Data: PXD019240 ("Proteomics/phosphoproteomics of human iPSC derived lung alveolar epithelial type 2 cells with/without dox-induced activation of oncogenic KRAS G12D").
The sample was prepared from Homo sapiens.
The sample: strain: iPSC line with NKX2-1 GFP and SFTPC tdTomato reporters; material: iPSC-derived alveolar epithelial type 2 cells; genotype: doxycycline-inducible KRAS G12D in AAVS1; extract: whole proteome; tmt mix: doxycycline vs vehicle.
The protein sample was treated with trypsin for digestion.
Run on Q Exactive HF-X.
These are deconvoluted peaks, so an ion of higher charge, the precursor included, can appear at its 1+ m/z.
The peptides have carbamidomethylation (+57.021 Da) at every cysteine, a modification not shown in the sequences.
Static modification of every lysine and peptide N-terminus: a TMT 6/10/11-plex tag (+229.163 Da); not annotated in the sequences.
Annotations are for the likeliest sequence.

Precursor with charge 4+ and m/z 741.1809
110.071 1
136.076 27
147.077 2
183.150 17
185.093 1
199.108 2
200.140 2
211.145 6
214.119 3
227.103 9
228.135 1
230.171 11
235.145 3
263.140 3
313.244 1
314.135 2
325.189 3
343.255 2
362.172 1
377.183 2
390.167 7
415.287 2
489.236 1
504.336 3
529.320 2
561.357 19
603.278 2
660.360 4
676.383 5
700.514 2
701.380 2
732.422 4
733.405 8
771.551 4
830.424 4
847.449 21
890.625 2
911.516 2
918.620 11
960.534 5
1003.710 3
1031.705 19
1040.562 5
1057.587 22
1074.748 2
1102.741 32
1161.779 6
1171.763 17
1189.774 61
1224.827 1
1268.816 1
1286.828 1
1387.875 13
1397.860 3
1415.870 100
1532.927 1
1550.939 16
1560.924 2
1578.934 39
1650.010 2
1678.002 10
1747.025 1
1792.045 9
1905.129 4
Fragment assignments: 147.077 (y1), 504.336 (y2), 561.357 (y3), 676.383 (y4), 733.405 (y5), 847.449 (y6), 960.534 (y7), 1057.587 (y8), 343.255 (b1), 700.514 (b2), 771.551 (b3), 918.620 (b4), 1031.705 (b5), 1102.741 (b6), 1189.774 (b7), 1286.828 (b8), 1415.870 (b9), 1578.934 (b10), 1678.002 (b11), 1792.045 (b12), 1905.129 (b13), 830.424 (y6-17), 1040.562 (y8-17), 1171.763 (b7-18), 1268.816 (b8-18), 1397.860 (b9-18), 1560.924 (b10-18), 890.625 (a4), 1003.710 (a5), 1074.748 (a6), 1161.779 (a7), 1387.875 (a9), 1550.939 (a10), 1650.010 (a11), 183.150 (internal LP-28), 185.093 (internal SP), 199.108 (internal PE-28), 200.140 (internal NL-28), 211.145 (internal LP), 214.119 (internal VN), 227.103 (internal PE), 228.135 (internal NL), 235.145 (internal YV-28), 263.140 (internal YV), 314.135 (internal SPE), 325.189 (internal NLP), 377.183 (internal YVN), 390.167 (internal PEY), 415.287 (internal GK), 489.236 (internal PEYV), 603.278 (internal PEYVN), 136.076 (imm Y), 230.171 (intact tag)
ID: LKAFLASPEYVNLPINGN(+0.98)GKQ
How sure: 98%
Modified residues: deamidation on N18
Elemental formula: C128[13C]12H224N29[15N]3O37
Monoisotopic mass: 2960.6944 Da
Mass error: +0.0 ppm
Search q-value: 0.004
Order not shown by the fragments: none